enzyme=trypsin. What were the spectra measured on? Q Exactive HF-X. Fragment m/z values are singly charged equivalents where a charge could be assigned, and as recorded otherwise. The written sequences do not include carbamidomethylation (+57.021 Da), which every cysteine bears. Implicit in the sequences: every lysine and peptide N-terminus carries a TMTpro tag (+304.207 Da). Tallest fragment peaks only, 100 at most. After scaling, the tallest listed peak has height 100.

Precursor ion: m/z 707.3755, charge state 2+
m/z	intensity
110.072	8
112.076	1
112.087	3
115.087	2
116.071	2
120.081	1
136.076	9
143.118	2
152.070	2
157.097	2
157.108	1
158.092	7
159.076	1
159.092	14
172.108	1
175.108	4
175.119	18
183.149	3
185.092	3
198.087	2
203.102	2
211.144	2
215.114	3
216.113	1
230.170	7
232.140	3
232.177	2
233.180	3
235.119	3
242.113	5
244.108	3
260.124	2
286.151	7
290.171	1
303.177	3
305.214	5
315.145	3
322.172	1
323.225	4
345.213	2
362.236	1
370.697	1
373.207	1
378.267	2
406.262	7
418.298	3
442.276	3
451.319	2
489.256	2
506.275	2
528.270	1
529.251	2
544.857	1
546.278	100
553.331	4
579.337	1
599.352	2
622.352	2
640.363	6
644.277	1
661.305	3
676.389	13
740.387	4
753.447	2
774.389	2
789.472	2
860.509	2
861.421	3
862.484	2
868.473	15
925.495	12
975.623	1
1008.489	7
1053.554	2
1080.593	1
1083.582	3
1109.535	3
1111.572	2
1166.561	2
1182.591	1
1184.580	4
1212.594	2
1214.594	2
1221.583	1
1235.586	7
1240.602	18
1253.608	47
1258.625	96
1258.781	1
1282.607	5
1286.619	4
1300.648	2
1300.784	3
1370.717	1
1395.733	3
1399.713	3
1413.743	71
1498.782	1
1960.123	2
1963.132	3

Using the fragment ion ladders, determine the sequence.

Precursor: m/z 707.3755; charge: 2+; neutral mass: 1412.736 Da.

From the C-terminus, the y series, with water plus one proton (19.018) as its origin:
y1 175.119: +156.101 = R
y2 232.140: +57.021 = G
y3 303.177: +71.037 = A
y4 489.256: +186.079 = W
y5 546.278: +57.022 = G
y6 661.305: +115.027 = D
y7 774.389: +113.084 = L/I
y8 861.421: +87.032 = S
y9 1008.489: +147.068 = F
MH+ exceeds the last y ion by 405.25, corresponding to T with the terminal +304.21

b ions, from the N-terminus, starting at a proton (1.007):
b1 406.262: +405.255 = T with the terminal +304.21
b2 553.331: +147.069 = F
b3 640.363: +87.032 = S
b4 753.447: +113.084 = L/I
b5 868.473: +115.026 = D
b6 925.495: +57.022 = G
b7 1111.572: +186.077 = W
How far from the last b ion to MH+ minus water? 284.16 = tentatively Q + R, order unknown

The spectrum matches TFSLDGWAGR, whose calculated mass is 1412.737 Da. Caveat: nothing in these steps tells L from I.

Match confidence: very high, 99%
Fragment ions:
- 546.278: y5
- 1413.743: precursor
- 175.119: y1
- 868.473: b5
- 159.092: W immonium
- 925.495: b6
- 1008.489: y9
- 406.262: b1
- 158.092: y1-NH3
- 286.151: y3-NH3
- 640.363: b3
- 305.214: whole tag
- 553.331: b2
- 215.114: y2-NH3
- 661.305: y6
- 861.421: y8
- 1083.582: a7
- 112.087: R-NH3 immonium
- 303.177: y3
- 315.145: int. GWA
- 232.140: y2
- 489.256: y4
- 753.447: b4
- 622.352: b3-H2O
- 1111.572: b7
- 774.389: y7
- 529.251: y5-NH3
- 378.267: a1
- 120.081: F immonium
- 157.108: y1-H2O
- 644.277: y6-NH3